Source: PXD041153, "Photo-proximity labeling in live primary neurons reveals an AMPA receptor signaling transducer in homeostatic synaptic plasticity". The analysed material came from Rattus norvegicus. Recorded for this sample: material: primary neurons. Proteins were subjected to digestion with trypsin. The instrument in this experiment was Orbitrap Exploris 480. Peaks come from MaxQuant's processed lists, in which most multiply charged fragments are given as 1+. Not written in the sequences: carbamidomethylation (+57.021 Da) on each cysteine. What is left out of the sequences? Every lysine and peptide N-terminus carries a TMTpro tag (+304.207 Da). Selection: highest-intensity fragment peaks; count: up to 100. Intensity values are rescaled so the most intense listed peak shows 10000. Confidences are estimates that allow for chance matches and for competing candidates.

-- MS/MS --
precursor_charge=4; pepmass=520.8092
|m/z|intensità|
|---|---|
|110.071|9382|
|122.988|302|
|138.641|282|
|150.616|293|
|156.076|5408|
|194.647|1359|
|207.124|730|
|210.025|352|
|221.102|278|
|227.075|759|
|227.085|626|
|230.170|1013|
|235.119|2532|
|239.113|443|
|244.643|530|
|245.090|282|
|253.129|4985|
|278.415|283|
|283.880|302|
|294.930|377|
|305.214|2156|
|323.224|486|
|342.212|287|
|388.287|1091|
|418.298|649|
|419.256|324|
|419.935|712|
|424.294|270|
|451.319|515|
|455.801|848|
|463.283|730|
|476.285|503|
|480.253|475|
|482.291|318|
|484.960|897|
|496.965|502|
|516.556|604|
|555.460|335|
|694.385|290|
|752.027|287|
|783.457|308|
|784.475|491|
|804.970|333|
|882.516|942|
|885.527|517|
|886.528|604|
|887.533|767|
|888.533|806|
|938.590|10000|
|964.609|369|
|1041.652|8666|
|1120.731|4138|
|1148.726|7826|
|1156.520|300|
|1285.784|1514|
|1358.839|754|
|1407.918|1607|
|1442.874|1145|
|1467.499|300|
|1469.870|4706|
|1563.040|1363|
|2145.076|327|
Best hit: NSKPIHTTILNPH
Chance of being right: 0.99
Modified residues: only the fixed ones
Elemental formula: C81[13C]14H156N22[15N]4O25
Theoretical neutral mass: 2079.2086 Da
Intensity explained: 61%
Bond coverage: 8 of 12
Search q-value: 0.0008
Neutral mass: 2079.208 Da
Order not fixed by the main ion series: S2-K3, P4-I5, T8-I9, L10-N11
Annotation: 938.590 = b3 | 110.071 = immonium H | 1148.726 = b5 | 156.076 = y1 | 253.129 = y2 | 1469.870 = b8-H2O | 1120.731 = a5 | 235.119 = y2-H2O | 305.214 = cleaved tag | 1285.784 = b6 | 516.556 = precursor-NH3^4+ | 480.253 = y4 | 239.113 = internal-HT | 419.256 = b1 | 694.385 = y6 | 221.102 = internal-HT-H2O